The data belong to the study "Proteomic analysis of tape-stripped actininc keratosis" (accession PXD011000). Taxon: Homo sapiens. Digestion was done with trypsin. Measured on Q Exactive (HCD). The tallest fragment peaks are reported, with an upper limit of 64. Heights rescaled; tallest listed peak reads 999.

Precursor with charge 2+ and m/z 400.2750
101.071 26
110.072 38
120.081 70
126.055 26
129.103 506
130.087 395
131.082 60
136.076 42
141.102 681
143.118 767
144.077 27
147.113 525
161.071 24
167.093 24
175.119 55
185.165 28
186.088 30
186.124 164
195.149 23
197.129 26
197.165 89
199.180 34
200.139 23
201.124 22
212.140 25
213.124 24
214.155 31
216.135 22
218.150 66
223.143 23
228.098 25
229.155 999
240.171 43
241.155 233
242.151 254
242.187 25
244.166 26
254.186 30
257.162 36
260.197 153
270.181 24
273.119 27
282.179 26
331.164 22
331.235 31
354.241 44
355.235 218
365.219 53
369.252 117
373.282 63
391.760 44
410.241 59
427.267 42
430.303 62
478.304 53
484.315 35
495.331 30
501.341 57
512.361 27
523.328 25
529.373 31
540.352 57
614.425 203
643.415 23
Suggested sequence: [+57.0215]-KLAVAIK
Match confidence: 80%
Next best: KVAQLIK, probability 5%
Peaks accounted for (top candidate): y1 147.113, y2 260.197, y3 331.235, y4 430.303, y5 501.341, y6 614.425, b1 186.124, b5 540.352, y1-18 129.103, y1-17 130.087, y2-18 242.187, y5-17 484.315, b2-17 282.179, b5-17 523.328, prec-17^2 391.760, int(AVA) 242.151, int(LAVA) 355.235